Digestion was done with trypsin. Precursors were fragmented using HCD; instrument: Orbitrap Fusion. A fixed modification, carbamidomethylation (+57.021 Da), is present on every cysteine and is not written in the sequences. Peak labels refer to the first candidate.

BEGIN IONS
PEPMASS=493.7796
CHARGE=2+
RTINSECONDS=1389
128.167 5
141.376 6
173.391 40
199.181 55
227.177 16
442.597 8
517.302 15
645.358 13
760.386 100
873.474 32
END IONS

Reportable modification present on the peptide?
Negative.

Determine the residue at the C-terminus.
Lysine (K).

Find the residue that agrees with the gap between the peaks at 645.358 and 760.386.
The two peaks differ by 115.028; this matches aspartate (D), residue mass 115.027.

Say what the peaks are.
  517.302 y5
  645.358 y6
  760.386 y7
  873.474 y8
  227.177 b2
  199.181 a2

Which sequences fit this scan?
LLDQGELAK
Match probability: 0.99
Lower-ranked matches: none